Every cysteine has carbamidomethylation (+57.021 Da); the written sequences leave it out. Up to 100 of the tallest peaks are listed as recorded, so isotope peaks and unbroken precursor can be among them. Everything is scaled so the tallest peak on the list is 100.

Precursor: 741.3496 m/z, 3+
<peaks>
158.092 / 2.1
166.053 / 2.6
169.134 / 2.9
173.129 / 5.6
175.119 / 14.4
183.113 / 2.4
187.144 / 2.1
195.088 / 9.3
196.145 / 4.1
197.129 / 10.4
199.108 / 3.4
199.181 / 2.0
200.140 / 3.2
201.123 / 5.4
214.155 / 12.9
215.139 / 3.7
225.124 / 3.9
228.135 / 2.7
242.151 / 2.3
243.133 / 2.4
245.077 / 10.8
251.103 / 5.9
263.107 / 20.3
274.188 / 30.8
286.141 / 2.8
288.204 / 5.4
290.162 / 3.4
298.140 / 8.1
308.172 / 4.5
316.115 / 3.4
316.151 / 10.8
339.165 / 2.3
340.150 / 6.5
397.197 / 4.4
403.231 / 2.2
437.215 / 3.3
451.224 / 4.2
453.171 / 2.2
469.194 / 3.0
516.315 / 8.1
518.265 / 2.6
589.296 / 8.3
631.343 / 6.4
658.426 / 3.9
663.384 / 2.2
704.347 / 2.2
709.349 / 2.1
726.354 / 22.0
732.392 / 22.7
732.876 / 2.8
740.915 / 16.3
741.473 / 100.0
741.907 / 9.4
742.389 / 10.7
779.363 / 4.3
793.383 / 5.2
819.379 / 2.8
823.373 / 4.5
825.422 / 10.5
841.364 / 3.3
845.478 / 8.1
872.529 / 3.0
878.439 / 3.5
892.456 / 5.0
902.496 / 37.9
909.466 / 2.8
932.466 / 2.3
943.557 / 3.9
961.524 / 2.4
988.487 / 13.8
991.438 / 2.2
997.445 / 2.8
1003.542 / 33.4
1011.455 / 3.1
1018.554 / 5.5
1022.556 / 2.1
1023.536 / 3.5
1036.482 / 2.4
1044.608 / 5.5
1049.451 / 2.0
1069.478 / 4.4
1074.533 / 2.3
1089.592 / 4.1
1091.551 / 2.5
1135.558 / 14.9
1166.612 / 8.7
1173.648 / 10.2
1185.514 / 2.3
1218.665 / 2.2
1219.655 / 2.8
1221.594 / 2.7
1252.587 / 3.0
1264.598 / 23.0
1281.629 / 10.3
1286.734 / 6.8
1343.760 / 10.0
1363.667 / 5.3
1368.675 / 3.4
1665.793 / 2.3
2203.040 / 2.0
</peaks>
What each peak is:
| m/z | ion |
|---|---|
| 175.119 | y1 +R |
| 274.188 | y2 +V |
| 589.296 | y5 +AED |
| 726.354 | y6 +H |
| 825.422 | y7 +V |
| 988.487 | y8 +Y |
| 1135.558 | y9 +F |
| 1264.598 | y10 +E |
| 1363.667 | y11 +V |
| 1665.793 | y14 +SNT |
| 242.151 | b2 +QI |
| 158.092 | y1-NH3 |
| 225.124 | b2-NH3 |
| 339.165 | b3-H2O |
| 340.150 | b3-NH3 |
| 469.194 | b4-NH3 |
| 841.364 | b8-H2O |
| 1069.478 | b10-H2O |
| 214.155 | a2 |
| 308.172 | internal-VHA |
| 316.115 | internal-DEA |
| 437.215 | internal-VHAE |
| 453.171 | internal-HAED |
Candidates:
1. QIDEASNTVEFYVHAEDVR - very high
Modified residues: none
Formula: C96H144N26O35
Precursor mass error: -0.8 ppm
Intensity explained: 27%
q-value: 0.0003
Organism: Streptomyces rimosus
Precursor neutral mass: 2221.027 Da

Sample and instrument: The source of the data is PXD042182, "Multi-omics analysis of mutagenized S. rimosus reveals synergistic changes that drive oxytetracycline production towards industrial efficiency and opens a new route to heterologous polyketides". Biological source: Streptomyces rimosus subsp. rimosus. The protease used was trypsin. Spectra were acquired on Q Exactive HF. Peaks come from MaxQuant's processed lists, in which most multiply charged fragments are given as 1+.